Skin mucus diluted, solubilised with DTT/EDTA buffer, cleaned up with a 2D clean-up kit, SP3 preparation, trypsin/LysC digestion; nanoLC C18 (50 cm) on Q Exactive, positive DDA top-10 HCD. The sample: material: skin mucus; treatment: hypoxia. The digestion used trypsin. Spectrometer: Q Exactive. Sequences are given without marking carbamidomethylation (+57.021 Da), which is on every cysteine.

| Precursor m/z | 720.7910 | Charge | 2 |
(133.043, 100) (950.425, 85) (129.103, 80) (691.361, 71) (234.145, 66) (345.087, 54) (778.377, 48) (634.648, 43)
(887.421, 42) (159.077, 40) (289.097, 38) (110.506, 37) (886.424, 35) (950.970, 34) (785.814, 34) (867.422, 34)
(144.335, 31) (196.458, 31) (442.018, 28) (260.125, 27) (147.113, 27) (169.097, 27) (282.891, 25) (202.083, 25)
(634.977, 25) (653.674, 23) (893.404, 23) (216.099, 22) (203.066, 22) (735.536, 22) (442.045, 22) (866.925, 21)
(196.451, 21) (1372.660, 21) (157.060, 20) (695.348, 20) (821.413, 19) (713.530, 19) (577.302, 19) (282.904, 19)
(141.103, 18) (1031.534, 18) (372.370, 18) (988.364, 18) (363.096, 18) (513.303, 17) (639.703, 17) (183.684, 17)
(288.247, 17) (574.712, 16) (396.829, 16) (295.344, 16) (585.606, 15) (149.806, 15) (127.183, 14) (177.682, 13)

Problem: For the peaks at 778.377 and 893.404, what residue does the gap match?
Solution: The two peaks differ by 115.027; this matches aspartate (D), residue mass 115.027.

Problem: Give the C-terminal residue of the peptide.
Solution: Lysine (K).

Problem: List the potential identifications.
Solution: DSCQGDSGGPM(ox)VSK (99%)

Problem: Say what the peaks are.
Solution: 129.103 is y1-H2O | 133.043 is immonium C(cam) | 147.113 is y1 | 202.083 is int SGG | 203.066 is b2 | 234.145 is y2 | 345.087 is b3-H2O | 363.096 is b3 | 513.303 is y5-CH4SO | 577.302 is y5 | 778.377 is y8 | 886.424 is y10-CH4SO | 893.404 is y9 | 950.425 is y10